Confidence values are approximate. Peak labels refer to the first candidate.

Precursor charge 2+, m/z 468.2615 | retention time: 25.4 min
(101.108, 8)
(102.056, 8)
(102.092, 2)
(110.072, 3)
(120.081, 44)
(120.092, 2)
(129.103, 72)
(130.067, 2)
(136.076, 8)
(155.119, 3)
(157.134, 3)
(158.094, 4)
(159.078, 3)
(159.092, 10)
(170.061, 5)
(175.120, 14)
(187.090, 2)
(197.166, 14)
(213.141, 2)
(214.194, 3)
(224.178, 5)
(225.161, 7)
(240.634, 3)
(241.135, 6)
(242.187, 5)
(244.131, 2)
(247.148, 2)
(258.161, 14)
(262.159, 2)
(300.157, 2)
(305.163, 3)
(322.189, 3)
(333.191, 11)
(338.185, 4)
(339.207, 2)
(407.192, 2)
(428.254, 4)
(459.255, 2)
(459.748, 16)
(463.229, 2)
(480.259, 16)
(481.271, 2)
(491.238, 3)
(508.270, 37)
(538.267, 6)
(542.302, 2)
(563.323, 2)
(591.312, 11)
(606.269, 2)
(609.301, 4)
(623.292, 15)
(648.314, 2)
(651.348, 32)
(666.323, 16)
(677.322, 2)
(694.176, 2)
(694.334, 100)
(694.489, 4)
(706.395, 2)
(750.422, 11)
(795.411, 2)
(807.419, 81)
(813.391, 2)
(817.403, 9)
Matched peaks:
y1 +R	175.120
y2 +F	322.189
y3 +W	508.270
y4 +D	623.292
y5 +A	694.334
y6 +L	807.419
b2 +KL	242.187
b4 +AD	428.254
y1-NH3	158.094
y2-NH3	305.163
y3-NH3	491.238
y4-NH3	606.269
b2-H2O	224.178
b2-NH3	225.161
a1	101.108
a2	214.194
p-H2O++	459.255
p-NH3++	459.748
internal-LAD	300.157
immonium F	120.081
immonium W	159.092
Candidate peptides:
1. KLADWFR	near certain
Formula: C45H66N12O10; Theoretical neutral mass: 934.5025 Da; Precursor mass error: +6.4 ppm; Explained intensity: 55%; Cleavages seen: 6 of 6; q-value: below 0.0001; Protein match: Protein MutL (DEACI_0851, A0A8S0W6W6); Position in protein: 155-161; Species: Acididesulfobacillus acetoxydans; Precursor neutral mass: 934.508 Da
Another precursor seems to contribute: KDLAYFGEFGTR (3+), giving b2 244.131, y3 333.191, y4 480.259, y5 609.301, y6 666.323, b7 795.411, y7 813.391

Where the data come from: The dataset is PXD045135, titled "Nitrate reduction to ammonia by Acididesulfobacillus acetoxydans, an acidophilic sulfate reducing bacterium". The sample was sourced from Acididesulfobacillus acetoxydans. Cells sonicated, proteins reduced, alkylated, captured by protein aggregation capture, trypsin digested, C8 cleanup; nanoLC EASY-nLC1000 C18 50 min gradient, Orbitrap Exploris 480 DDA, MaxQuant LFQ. Conditions of this sample: strain: DSM 29876; material: cells; medium: anoxic basal medium with glycerol and yeast extract; time: mid-exponential phase; treatment: nitrate as electron acceptor (20 mM nitrate). Protein digestion was performed with trypsin. The instrument was Orbitrap Exploris 480, and the fragmentation method was HCD.